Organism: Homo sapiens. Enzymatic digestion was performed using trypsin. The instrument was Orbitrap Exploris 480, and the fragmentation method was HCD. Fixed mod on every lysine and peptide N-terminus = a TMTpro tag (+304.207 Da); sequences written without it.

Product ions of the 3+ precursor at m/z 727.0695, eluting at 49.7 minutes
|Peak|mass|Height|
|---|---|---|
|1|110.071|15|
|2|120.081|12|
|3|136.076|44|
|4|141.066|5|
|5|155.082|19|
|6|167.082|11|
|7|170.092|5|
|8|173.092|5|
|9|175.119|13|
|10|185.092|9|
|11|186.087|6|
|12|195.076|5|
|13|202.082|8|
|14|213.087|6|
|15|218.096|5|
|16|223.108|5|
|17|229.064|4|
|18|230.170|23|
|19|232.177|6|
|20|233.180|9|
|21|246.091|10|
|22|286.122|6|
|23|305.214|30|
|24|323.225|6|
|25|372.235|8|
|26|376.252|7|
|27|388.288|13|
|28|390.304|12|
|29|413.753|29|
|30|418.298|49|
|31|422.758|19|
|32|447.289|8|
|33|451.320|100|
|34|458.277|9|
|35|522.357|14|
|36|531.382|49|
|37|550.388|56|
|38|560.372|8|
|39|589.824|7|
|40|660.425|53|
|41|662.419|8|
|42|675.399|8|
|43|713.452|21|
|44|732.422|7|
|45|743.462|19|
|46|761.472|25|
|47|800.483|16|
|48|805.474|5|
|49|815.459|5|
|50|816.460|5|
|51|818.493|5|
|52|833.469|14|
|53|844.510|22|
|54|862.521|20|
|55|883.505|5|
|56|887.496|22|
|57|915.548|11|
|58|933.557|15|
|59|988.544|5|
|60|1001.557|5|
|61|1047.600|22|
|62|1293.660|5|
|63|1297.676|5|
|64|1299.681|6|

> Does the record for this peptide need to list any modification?
None to report.

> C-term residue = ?
That is lysine (K).

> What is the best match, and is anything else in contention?
LIETTANMNSSYVK - 99%

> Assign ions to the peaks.
imm Y (136.08), int(TA-H2O) (155.08), int(TA) (173.09), int(AN) (186.09), int(NS) (202.08), int(NM-CO) (218.10), int(NM) (246.09), cleaved tag (305.21), a1 (390.30), b1 (418.30), y1 (451.32), b2 (531.38), y2 (550.39), b3 (660.43), y3 (713.45), b4-H2O (743.46), b4 (761.47), y4 (800.48), b5-H2O (844.51), b5 (862.52), b6-H2O (915.55), b6 (933.56), y6 (1001.56), b7 (1047.60)

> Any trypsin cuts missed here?
No, none.

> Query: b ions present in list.
b1, b2, b3, b4, b5, b6 and b7.

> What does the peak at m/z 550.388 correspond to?
Peak at m/z 550.388, assigned y2: the last 2 residues (VK), charge 1+.

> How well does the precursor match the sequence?
+0.7 ppm, based on a calculated m/z of 727.0690.